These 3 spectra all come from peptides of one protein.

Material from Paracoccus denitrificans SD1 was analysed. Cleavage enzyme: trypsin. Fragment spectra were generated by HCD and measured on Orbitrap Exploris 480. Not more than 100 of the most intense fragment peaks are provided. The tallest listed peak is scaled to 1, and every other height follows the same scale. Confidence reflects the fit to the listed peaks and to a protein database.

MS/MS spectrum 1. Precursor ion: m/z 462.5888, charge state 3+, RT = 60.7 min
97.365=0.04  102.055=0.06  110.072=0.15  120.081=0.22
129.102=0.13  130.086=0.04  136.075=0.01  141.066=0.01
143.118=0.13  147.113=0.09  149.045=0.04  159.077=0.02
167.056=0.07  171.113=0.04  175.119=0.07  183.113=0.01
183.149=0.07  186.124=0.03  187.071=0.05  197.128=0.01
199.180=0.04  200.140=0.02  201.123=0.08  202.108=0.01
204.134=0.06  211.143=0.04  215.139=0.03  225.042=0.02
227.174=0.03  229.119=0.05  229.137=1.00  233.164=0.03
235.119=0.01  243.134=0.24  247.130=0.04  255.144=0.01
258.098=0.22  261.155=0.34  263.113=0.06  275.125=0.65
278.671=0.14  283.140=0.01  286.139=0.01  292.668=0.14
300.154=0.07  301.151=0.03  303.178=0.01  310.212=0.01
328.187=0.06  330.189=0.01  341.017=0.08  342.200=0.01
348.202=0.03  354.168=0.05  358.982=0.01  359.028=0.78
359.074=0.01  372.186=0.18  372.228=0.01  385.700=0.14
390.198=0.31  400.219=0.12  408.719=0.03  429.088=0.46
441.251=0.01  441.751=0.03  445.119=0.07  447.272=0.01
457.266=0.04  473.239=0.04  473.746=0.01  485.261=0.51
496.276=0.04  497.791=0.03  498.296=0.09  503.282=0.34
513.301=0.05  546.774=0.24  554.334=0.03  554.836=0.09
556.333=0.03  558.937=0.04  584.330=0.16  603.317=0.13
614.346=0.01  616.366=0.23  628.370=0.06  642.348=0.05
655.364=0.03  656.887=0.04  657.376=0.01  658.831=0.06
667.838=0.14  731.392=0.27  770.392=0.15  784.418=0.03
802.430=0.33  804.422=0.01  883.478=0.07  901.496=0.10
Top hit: HHPLVADLLEGGK - 0.99
Interpreted peaks:
- 275.13: b(2)
- 485.26: b(4)
- 261.16: y(3)
- 503.28: y(5)
- 802.43: y(8)
- 390.20: y(4)
- 731.39: y(7)
- 243.13: b(4)++
- 616.37: y(6)
- 372.19: y(4)-H2O
- 584.33: b(5)
- 110.07: immonium H
- 770.39: b(7)
- 385.70: b(7)++
- 292.67: b(5)++
- 143.12: int. VA-CO
- 129.10: y(1)-H2O
- 901.50: y(9)
- 147.11: y(1)
- 201.12: int. DL-CO
- 183.15: int. PL-CO
- 300.15: int. ADL
- 883.48: b(8)
- 204.13: y(2)
- 328.19: b(6)++
- 102.06: immonium E
- 187.07: int. AD
- 354.17: b(3)-H2O
- 229.12: int. DL
- 130.09: y(1)-NH3
- 496.28: int. PLVAD
- 247.13: a(2)
- 199.18: int. LL-CO
- 171.11: int. VA
- 457.27: a(4)
- 211.14: int. PL
- 186.12: y(2)-H2O
- 655.36: b(6)
- 556.33: a(5)
- 348.20: int. HPL
- 227.17: int. LL
- 784.42: y(8)-H2O
- 159.08: int. AD-CO
- 235.12: int. HP
- 310.21: int. PLV
- 286.14: int. VAD
- 342.20: int. DLL
- 447.27: int. HPLV

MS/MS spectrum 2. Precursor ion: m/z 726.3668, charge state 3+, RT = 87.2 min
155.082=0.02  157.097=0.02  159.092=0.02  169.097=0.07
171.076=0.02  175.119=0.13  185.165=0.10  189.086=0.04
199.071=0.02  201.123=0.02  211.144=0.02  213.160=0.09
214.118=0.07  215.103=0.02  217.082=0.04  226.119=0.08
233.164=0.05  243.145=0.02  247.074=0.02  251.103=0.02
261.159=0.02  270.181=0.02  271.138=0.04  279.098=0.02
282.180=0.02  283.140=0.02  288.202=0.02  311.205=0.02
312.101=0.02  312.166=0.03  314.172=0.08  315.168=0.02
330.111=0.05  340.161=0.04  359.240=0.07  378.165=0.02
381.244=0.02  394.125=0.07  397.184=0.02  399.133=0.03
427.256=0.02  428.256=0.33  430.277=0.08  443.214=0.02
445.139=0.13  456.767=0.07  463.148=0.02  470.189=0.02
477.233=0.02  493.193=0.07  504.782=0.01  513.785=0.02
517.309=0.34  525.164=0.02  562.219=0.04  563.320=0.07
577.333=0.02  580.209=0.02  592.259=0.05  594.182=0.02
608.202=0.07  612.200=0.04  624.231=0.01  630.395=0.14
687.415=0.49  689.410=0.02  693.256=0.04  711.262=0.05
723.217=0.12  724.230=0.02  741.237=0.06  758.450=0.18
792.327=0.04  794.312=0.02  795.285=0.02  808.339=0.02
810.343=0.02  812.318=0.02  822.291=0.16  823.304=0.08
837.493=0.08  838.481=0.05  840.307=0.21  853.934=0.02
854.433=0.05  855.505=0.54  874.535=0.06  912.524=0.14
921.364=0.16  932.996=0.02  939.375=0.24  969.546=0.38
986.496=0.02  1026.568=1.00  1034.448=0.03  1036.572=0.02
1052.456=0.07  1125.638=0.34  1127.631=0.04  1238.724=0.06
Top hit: ESMDYDVVIVGGGPAGLSAAIR - 0.99
Interpreted peaks:
- 1026.57: y(12)
- 855.51: y(9)
- 687.42: y(7)
- 969.55: y(11)
- 1125.64: y(13)
- 517.31: y(5)
- 428.26: y(9)++
- 939.38: b(8)
- 840.31: b(7)
- 758.45: y(8)
- 822.29: b(7)-H2O
- 921.36: b(8)-H2O
- 912.52: y(10)
- 630.40: y(6)
- 175.12: y(1)
- 445.14: b(4)-H2O
- 185.17: int. VI-CO
- 213.16: int. VI
- 226.12: int. GPA
- 430.28: y(4)
- 314.17: int. DVV
- 837.49: y(9)-H2O
- 563.32: y(13)++
- 394.13: int. DYD
- 493.19: int. DYDV
- 169.10: int. PA
- 456.77: y(10)++
- 214.12: int. VGG
- 1052.46: b(9)
- 608.20: b(5)-H2O
- 359.24: y(3)
- 741.24: b(6)
- 1238.72: y(14)
- 838.48: y(9)-NH3
- 330.11: b(3)-H2O
- 271.14: int. VGGG
- 189.09: a(2)
- 217.08: b(2)
- 1034.45: b(9)-H2O
- 427.26: int. DVVI
- 155.08: int. GP
- 201.12: int. LS
- 812.32: a(7)
- 199.07: b(2)-H2O
- 378.17: int. YDV
- 247.07: int. MD
- 288.20: y(2)
- 513.79: y(12)++
- 279.10: int. DY
- 525.16: int. MDYD
- 270.18: int. IVG
- 157.10: int. VG
- 283.14: int. GGPA
- 463.15: b(4)
- 215.10: int. DV
- 477.23: int. YDVV
- 251.10: int. DY-CO
- 504.78: y(12)-H2O++

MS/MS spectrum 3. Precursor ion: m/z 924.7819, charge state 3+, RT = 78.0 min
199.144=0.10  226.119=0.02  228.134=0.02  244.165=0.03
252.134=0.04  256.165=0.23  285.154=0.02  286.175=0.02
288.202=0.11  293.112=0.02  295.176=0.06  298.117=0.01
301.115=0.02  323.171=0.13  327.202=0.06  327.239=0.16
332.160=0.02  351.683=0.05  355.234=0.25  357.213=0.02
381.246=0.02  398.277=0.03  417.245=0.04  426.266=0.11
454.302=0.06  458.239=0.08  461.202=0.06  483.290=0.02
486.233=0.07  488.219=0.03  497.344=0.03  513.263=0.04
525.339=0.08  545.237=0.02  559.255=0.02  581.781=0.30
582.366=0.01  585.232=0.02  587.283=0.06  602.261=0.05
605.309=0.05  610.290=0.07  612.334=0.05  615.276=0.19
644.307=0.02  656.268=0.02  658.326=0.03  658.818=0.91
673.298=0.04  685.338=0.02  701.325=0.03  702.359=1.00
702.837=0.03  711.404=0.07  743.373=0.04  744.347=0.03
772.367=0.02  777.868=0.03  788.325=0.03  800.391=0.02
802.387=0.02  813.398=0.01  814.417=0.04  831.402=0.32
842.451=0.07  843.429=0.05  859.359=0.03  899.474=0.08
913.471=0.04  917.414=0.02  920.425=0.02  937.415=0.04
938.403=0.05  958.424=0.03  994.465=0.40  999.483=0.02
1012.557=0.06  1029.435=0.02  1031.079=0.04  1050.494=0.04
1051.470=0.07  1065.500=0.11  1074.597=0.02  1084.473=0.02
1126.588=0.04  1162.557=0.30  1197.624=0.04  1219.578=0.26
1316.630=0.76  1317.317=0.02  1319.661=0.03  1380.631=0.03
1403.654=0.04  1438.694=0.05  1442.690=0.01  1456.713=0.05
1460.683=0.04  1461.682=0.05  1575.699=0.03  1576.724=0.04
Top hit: VVGVVAGEMGLNADGSPGPAYEPGMELR - 0.99
Interpreted peaks:
- 702.36: y(6)
- 658.82: y(12)++
- 1316.63: y(12)
- 994.47: y(8)
- 831.40: y(7)
- 581.78: y(10)++
- 1162.56: y(10)
- 1219.58: y(11)
- 355.23: b(4)
- 256.17: b(3)
- 615.28: int. PGPAYE
- 327.24: a(4)
- 323.17: int. PGPA
- 288.20: y(2)
- 1065.50: y(9)
- 199.14: b(2)
- 525.34: b(6)
- 711.40: b(8)
- 486.23: int. PGPAY
- 610.29: y(11)++
- 842.45: b(9)
- 454.30: b(5)
- 1012.56: b(11)
- 461.20: int. PAYE
- 327.20: int. GVVA
- 351.68: y(6)++
- 605.31: y(5)
- 1461.68: y(14) isotope
- 1456.71: b(16)
- 1438.69: b(16)-H2O
- 1197.62: b(13)
- 252.13: int. PGP
- 1460.68: y(14)
- 417.25: y(3)
- 1403.65: y(13)
- 1126.59: b(12)
- 497.34: a(6)
- 1575.70: y(15)
- 293.11: int. YE
- 228.13: int. LN
- 332.16: int. PAY
- 685.34: y(6)-NH3
- 226.12: int. GPA
- 301.12: int. NAD
- 285.15: int. GLN
- 582.37: b(7)
- 813.40: y(7)-H2O

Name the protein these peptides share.
Electron transfer flavoprotein-ubiquinone oxidoreductase (Pden_0425, A1AZ45).

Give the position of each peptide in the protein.
ESMDYDVVIVGGGPAGLSAAIR (7-28), VVGVVAGEMGLNADGSPGPAYEPGMELR (149-176), HHPLVADLLEGGK (281-293).

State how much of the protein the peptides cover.
Coverage by residue: 63 of 548 (11%).